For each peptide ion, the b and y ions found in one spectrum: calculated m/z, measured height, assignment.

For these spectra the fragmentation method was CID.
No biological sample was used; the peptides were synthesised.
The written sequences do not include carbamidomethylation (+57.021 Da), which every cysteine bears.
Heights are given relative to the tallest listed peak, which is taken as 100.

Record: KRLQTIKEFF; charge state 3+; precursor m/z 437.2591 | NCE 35
143.105 ... 1 = b2++
166.086 ... 50 = y1+
199.647 ... 2 = b3++
263.677 ... 1 = b4++
285.203 ... 1 = b2+
313.155 ... 10 = y2+
314.200 ... 3 = b5++
342.192 ... 3 = y5++
370.742 ... 10 = b6++
392.716 ... 3 = y6++
398.287 ... 3 = b3+
442.197 ... 1 = y3+
456.745 ... 1 = y7++
499.311 ... 8 = b8++
513.287 ... 5 = y8++
526.346 ... 3 = b4+
570.292 ... 25 = y4+
572.846 ... 100 = b9++
591.338 ... 24 = y9++
627.394 ... 1 = b5+
683.376 ... 12 = y5+
740.478 ... 6 = b6+
784.424 ... 14 = y6+
868.573 ... 1 = b7+
912.483 ... 1 = y7+
1025.567 ... 1 = y8+

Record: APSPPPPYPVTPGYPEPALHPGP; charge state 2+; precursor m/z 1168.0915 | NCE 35
353.182 ... 1 = b4+
407.204 ... 1 = y4+
450.235 ... 1 = b5+
520.288 ... 1 = y5+
547.287 ... 1 = b6+
567.783 ... 1 = y11++
591.325 ... 1 = y6+
616.309 ... 1 = y12++
644.340 ... 1 = b7+
666.833 ... 1 = y13++
688.378 ... 5 = y7+
716.367 ... 1 = y14++
764.893 ... 1 = y15++
807.404 ... 4 = b8+
817.420 ... 1 = y8+
846.425 ... 1 = y16++
894.951 ... 1 = y17++
904.456 ... 1 = b9+
914.473 ... 6 = y9+
943.478 ... 18 = y18++
992.004 ... 39 = y19++
1003.525 ... 3 = b10+
1033.523 ... 19 = b20++
1040.531 ... 100 = y20++
1077.536 ... 1 = y10+
1082.049 ... 1 = b21++
1084.047 ... 35 = y21++
1104.572 ... 5 = b11+
1110.560 ... 3 = b22++
1132.573 ... 1 = y22++
1134.558 ... 1 = y11+
1201.625 ... 1 = b12+
1231.611 ... 12 = y12+
1258.647 ... 1 = b13+
1332.658 ... 4 = y13+
1421.710 ... 6 = b14+
1431.727 ... 1 = y14+
1518.763 ... 1 = b15+
1528.779 ... 13 = y15+
1647.805 ... 4 = b16+
1691.843 ... 1 = y16+
1744.858 ... 1 = b17+
1788.896 ... 3 = y17+
1815.895 ... 1 = b18+
1885.948 ... 6 = y18+
1928.979 ... 3 = b19+
1983.001 ... 4 = y19+

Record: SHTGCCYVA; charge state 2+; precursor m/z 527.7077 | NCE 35
189.123 ... 1 = y2+
192.087 ... 1 = b4++
225.098 ... 1 = b2+
326.146 ... 1 = b3+
352.118 ... 1 = b6++
352.187 ... 1 = y3+
383.167 ... 1 = b4+
433.650 ... 6 = b7++
483.184 ... 100 = b8++
512.217 ... 1 = y4+
543.198 ... 1 = b5+
672.248 ... 1 = y5+
703.229 ... 1 = b6+
729.269 ... 1 = y6+
830.317 ... 1 = y7+
866.292 ... 7 = b7+
965.360 ... 1 = b8+
967.376 ... 1 = y8+

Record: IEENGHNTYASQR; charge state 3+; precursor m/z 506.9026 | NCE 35
152.092 ... 1 = y2++
175.119 ... 1 = y1+
195.608 ... 1 = y3++
231.127 ... 1 = y4++
243.134 ... 27 = b2+
303.178 ... 1 = y2+
312.659 ... 1 = y5++
340.654 ... 1 = b6++
363.182 ... 1 = y6++
372.177 ... 3 = b3+
390.210 ... 9 = y3+
397.675 ... 3 = b7++
420.204 ... 2 = y7++
448.199 ... 6 = b8++
461.247 ... 29 = y4+
486.219 ... 3 = b4+
488.733 ... 5 = y8++
517.244 ... 5 = y9++
529.731 ... 6 = b9++
543.241 ... 1 = b5+
565.249 ... 7 = b10++
574.266 ... 18 = y10++
608.765 ... 1 = b11++
624.310 ... 11 = y5+
638.787 ... 100 = y11++
672.794 ... 1 = b12++
680.300 ... 2 = b6+
703.308 ... 35 = y12++
725.358 ... 3 = y6+
794.343 ... 1 = b7+
839.401 ... 3 = y7+
895.390 ... 2 = b8+
976.460 ... 1 = y8+
1033.481 ... 1 = y9+
1058.454 ... 1 = b9+
1129.491 ... 1 = b10+
1147.524 ... 1 = y10+

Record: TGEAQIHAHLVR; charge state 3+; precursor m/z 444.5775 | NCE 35
159.076 ... 11 = b2+
175.119 ... 2 = y1+
194.139 ... 1 = y3++
262.669 ... 1 = y4++
274.187 ... 2 = y2+
288.119 ... 8 = b3+
298.187 ... 4 = y5++
359.156 ... 4 = b4+
366.717 ... 6 = y6++
369.182 ... 2 = b7++
387.271 ... 4 = y3+
404.701 ... 3 = b8++
423.259 ... 12 = y7++
473.230 ... 3 = b9++
487.215 ... 15 = b5+
487.288 ... 15 = y8++
522.807 ... 87 = y9++
524.330 ... 7 = y4+
529.773 ... 2 = b10++
587.328 ... 100 = y10++
595.367 ... 3 = y5+
600.299 ... 2 = b6+
615.839 ... 62 = y11++
732.426 ... 1 = y6+
737.358 ... 1 = b7+
973.569 ... 1 = y8+

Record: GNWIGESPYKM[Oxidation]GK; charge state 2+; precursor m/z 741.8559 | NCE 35
351.170 ... 9 = y3+
358.151 ... 37 = b3+
370.194 ... 1 = y6++
413.710 ... 1 = y7++
471.235 ... 8 = b4+
478.231 ... 1 = y8++
479.265 ... 6 = y4+
506.742 ... 5 = y9++
528.257 ... 4 = b5+
563.284 ... 13 = y10++
566.775 ... 1 = b10++
640.292 ... 15 = b11++
642.328 ... 4 = y5+
656.324 ... 39 = y11++
657.299 ... 12 = b6+
668.803 ... 6 = b12++
744.331 ... 1 = b7+
826.413 ... 42 = y7+
841.384 ... 1 = b8+
955.455 ... 11 = y8+
1004.447 ... 3 = b9+
1012.477 ... 100 = y9+
1125.561 ... 20 = y10+
1132.542 ... 2 = b10+
1279.578 ... 7 = b11+
1311.640 ... 1 = y11+
1336.599 ... 2 = b12+

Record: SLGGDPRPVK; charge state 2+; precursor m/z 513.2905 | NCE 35
147.113 ... 1 = y1+
201.123 ... 9 = b2+
246.181 ... 1 = y2+
258.145 ... 1 = b3+
298.698 ... 8 = y5++
315.166 ... 1 = b4+
342.177 ... 1 = b7++
343.234 ... 3 = y3+
356.211 ... 1 = y6++
384.722 ... 3 = y7++
390.704 ... 1 = b8++
413.233 ... 21 = y8++
430.193 ... 49 = b5+
440.238 ... 1 = b9++
469.775 ... 4 = y9++
499.335 ... 1 = y4+
527.246 ... 1 = b6+
596.388 ... 100 = y5+
683.347 ... 3 = b7+
711.415 ... 1 = y6+
768.436 ... 1 = y7+
780.400 ... 1 = b8+
825.458 ... 20 = y8+
879.468 ... 4 = b9+
938.542 ... 1 = y9+

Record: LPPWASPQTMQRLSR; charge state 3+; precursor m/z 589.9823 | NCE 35
175.119 ... 1 = y1+
188.121 ... 1 = y3++
211.144 ... 4 = b2+
262.151 ... 1 = y2+
266.172 ... 1 = y4++
308.197 ... 1 = b3+
330.201 ... 1 = y5++
375.235 ... 1 = y3+
395.721 ... 1 = y6++
446.245 ... 1 = y7++
494.276 ... 1 = b4+
510.274 ... 1 = y8++
558.801 ... 2 = y9++
565.313 ... 1 = b5+
602.317 ... 3 = y10++
637.835 ... 4 = y11++
652.345 ... 1 = b6+
659.395 ... 1 = y5+
697.356 ... 1 = b12++
730.875 ... 3 = y12++
749.398 ... 1 = b7+
753.898 ... 1 = b13++
779.401 ... 100 = y13++
790.435 ... 1 = y6+
827.928 ... 1 = y14++
877.457 ... 1 = b8+
891.483 ... 1 = y7+
978.504 ... 2 = b9+
1109.545 ... 1 = b10+

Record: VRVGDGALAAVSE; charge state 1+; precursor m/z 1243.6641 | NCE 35
355.245 ... 1 = b3+
412.267 ... 1 = b4+
476.235 ... 1 = y5+
527.294 ... 100 = b5+
584.315 ... 2 = b6+
589.319 ... 1 = y6+
655.352 ... 3 = b7+
768.436 ... 4 = b8+
832.405 ... 1 = y9+
839.473 ... 5 = b9+
889.426 ... 2 = y10+
910.510 ... 6 = b10+
988.495 ... 1 = y11+
1009.579 ... 7 = b11+
1096.611 ... 23 = b12+
1144.596 ... 1 = y12+

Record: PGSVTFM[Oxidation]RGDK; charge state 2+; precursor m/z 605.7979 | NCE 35
242.114 ... 11 = b3+
262.140 ... 3 = y2+
319.161 ... 5 = y3+
341.182 ... 13 = b4+
385.187 ... 1 = y6++
435.711 ... 2 = y7++
442.230 ... 8 = b5+
475.232 ... 16 = b9++
475.262 ... 16 = y4+
485.245 ... 9 = y8++
528.761 ... 27 = y9++
532.745 ... 100 = b10++
557.271 ... 35 = y10++
589.298 ... 12 = b6+
622.298 ... 10 = y5+
736.333 ... 1 = b7+
769.366 ... 27 = y6+
870.414 ... 55 = y7+
892.435 ... 7 = b8+
949.456 ... 4 = b9+
969.482 ... 9 = y8+
1056.514 ... 7 = y9+
1064.483 ... 35 = b10+
1113.536 ... 6 = y10+

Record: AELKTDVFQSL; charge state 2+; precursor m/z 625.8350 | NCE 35
201.087 ... 11 = b2+
219.134 ... 31 = y2+
272.160 ... 1 = b5++
314.171 ... 6 = b3+
347.193 ... 18 = y3+
379.208 ... 1 = b7++
442.266 ... 11 = b4+
452.742 ... 9 = b8++
469.253 ... 1 = y8++
494.261 ... 70 = y4+
516.772 ... 46 = b9++
525.795 ... 18 = y9++
543.314 ... 9 = b5+
560.288 ... 99 = b10++
590.316 ... 4 = y10++
593.329 ... 15 = y5+
658.341 ... 10 = b6+
708.356 ... 3 = y6+
757.409 ... 100 = b7+
809.404 ... 11 = y7+
904.477 ... 45 = b8+
937.499 ... 9 = y8+
1032.536 ... 87 = b9+
1050.583 ... 12 = y9+
1119.568 ... 7 = b10+

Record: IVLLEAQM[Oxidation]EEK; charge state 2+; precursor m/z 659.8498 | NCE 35
213.160 ... 23 = b2+
276.155 ... 8 = y2+
326.244 ... 39 = b3+
376.168 ... 1 = y6++
405.198 ... 12 = y3+
439.328 ... 26 = b4+
497.232 ... 4 = y8++
552.233 ... 20 = y4+
553.774 ... 94 = y9++
568.370 ... 36 = b5+
603.308 ... 8 = y10++
639.408 ... 31 = b6+
680.292 ... 37 = y5+
751.329 ... 82 = y6+
767.466 ... 12 = b7+
880.372 ... 100 = y7+
914.502 ... 20 = b8+
993.456 ... 63 = y8+
1043.544 ... 21 = b9+
1106.540 ... 75 = y9+
1172.587 ... 51 = b10+
1205.608 ... 1 = y10+

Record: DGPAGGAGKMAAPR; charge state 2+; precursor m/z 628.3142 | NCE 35
175.119 ... 1 = y1+
270.108 ... 2 = b3+
272.172 ... 4 = y2+
341.146 ... 1 = b4+
343.209 ... 3 = y3+
356.175 ... 1 = b9++
365.705 ... 1 = y7++
398.167 ... 1 = b5+
401.224 ... 1 = y8++
414.246 ... 4 = y4+
429.734 ... 1 = y9++
455.188 ... 1 = b6+
457.213 ... 1 = b11++
458.245 ... 8 = y10++
492.732 ... 1 = b12++
493.764 ... 2 = y11++
526.226 ... 2 = b7+
541.258 ... 1 = b13++
542.290 ... 19 = y12++
545.286 ... 9 = y5+
570.801 ... 100 = y13++
583.247 ... 2 = b8+
673.381 ... 3 = y6+
711.342 ... 2 = b9+
730.403 ... 13 = y7+
801.440 ... 5 = y8+
842.383 ... 1 = b10+
858.461 ... 9 = y9+
913.420 ... 2 = b11+
915.483 ... 13 = y10+
984.457 ... 4 = b12+
986.520 ... 3 = y11+
1081.510 ... 1 = b13+
1083.573 ... 1 = y12+
1140.594 ... 1 = y13+